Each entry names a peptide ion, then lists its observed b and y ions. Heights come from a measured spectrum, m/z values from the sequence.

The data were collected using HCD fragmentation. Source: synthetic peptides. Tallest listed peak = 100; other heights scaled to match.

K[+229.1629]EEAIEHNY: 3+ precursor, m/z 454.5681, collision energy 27
(182.081, 9) <y1>
(244.158, 8) <b2++>
(296.124, 3) <y2>
(308.679, 6) <b3++>
(338.158, 9) <y5++>
(344.197, 4) <b4++>
(373.677, 1) <y6++>
(433.183, 22) <y3>
(487.308, 100) <b2>
(562.226, 41) <y4>
(590.812, 7) <b8++>
(616.350, 67) <b3>
(675.310, 39) <y5>
(687.387, 45) <b4>
(746.347, 35) <y6>
(875.389, 12) <y7>
(929.514, 4) <b6>

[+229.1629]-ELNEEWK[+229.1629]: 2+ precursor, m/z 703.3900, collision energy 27
(359.213, 100) <b1>
(376.276, 71) <y1>
(472.297, 54) <b2>
(562.355, 92) <y2>
(586.340, 26) <b3>
(691.398, 52) <y3>
(715.382, 57) <b4>
(820.440, 21) <y4>
(844.425, 56) <b5>
(934.483, 30) <y5>
(1030.504, 17) <b6>
(1047.567, 37) <y6>

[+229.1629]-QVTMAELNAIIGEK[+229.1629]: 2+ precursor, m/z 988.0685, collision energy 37
(358.229, 100) <b1>
(376.276, 86) <y1>
(457.297, 50) <b2>
(487.298, 4) <y7++>
(505.318, 22) <y2>
(558.345, 57) <b3>
(562.340, 84) <y3>
(675.424, 58) <y4>
(689.385, 39) <b4>
(760.422, 38) <b5>
(788.508, 21) <y5>
(859.545, 24) <y6>
(889.465, 63) <b6>
(973.588, 22) <y7>
(1002.549, 23) <b7>
(1086.672, 14) <y8>
(1116.592, 28) <b8>
(1187.629, 38) <b9>
(1215.715, 10) <y9>
(1286.752, 12) <y10>
(1300.713, 20) <b10>
(1413.797, 7) <b11>
(1417.792, 5) <y11>
(1518.840, 9) <y12>
(1617.908, 5) <y13>

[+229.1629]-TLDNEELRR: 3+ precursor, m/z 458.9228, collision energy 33
(175.119, 36) <y1>
(287.177, 26) <y4++>
(331.220, 19) <y2>
(351.698, 19) <y5++>
(408.720, 100) <y6++>
(444.304, 22) <y3>
(466.233, 16) <y7++>
(522.774, 6) <y8++>
(559.329, 65) <b3>
(600.825, 17) <b8++>
(673.372, 16) <b4>
(802.414, 9) <b5>
(931.457, 7) <y7>
(1044.543, 2) <y8>

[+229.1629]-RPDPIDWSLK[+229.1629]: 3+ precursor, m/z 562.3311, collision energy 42
(193.639, 3) <b1++>
(242.166, 1) <b2++>
(299.679, 100) <b3++>
(348.206, 4) <b4++>
(376.276, 16) <y1>
(386.271, 4) <b1>
(404.748, 1) <b5++>
(462.261, 16) <b6++>
(483.324, 1) <b2>
(489.360, 10) <y2>
(576.392, 15) <y3>
(598.351, 12) <b3>
(762.471, 10) <y4>
(877.498, 4) <y5>
(923.515, 5) <b6>
(1087.635, 5) <y7>

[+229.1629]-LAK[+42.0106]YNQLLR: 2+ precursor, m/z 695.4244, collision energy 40
(175.119, 83) <y1>
(288.203, 11) <y2>
(343.254, 46) <b1>
(401.287, 12) <y3>
(414.291, 38) <b2>
(431.255, 11) <b5++>
(495.285, 22) <b6++>
(529.346, 9) <y4>
(584.397, 100) <b3>
(643.389, 9) <y5>
(747.460, 32) <b4>
(806.452, 16) <y6>
(861.503, 37) <b5>
(976.557, 13) <y7>
(989.562, 28) <b6>
(1047.595, 47) <y8>
(1102.646, 8) <b7>

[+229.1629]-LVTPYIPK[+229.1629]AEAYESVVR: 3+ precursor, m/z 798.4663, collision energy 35
(175.119, 36) <y1>
(187.132, 1) <y3++>
(274.187, 3) <y2>
(343.254, 60) <b1>
(373.256, 2) <y3>
(442.323, 49) <b2>
(460.288, 24) <y4>
(543.370, 65) <b3>
(589.330, 3) <y5>
(685.944, 13) <b8++>
(690.888, 2) <y10++>
(721.463, 7) <b9++>
(739.414, 100) <y11++>
(752.394, 6) <y6>
(785.984, 15) <b10++>
(795.956, 16) <y12++>
(803.486, 46) <b5>
(821.503, 9) <b11++>
(823.431, 19) <y7>
(877.488, 4) <y13++>
(903.034, 6) <b12++>
(916.570, 29) <b6>
(926.014, 52) <y14++>
(952.473, 9) <y8>
(967.556, 16) <b13++>
(976.538, 25) <y15++>
(1011.072, 12) <b14++>
(1023.511, 17) <y9>
(1026.072, 17) <y16++>
(1060.606, 6) <b15++>
(1110.140, 9) <b16++>
(1380.768, 4) <y10>
(1477.821, 58) <y11>
(1590.905, 4) <y12>
(1753.969, 2) <y13>
(1851.021, 6) <y14>

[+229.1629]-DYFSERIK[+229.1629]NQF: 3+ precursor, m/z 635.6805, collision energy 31
(166.086, 6) <y1>
(345.197, 28) <b1>
(408.188, 4) <y3>
(508.260, 15) <b2>
(514.256, 19) <b6++>
(517.819, 35) <y6++>
(582.340, 6) <y7++>
(625.856, 8) <y8++>
(655.329, 30) <b3>
(699.391, 15) <y9++>
(742.361, 20) <b4>
(765.446, 22) <y4>
(780.922, 100) <y10++>
(806.448, 5) <b9++>
(871.404, 24) <b5>
(878.530, 18) <y5>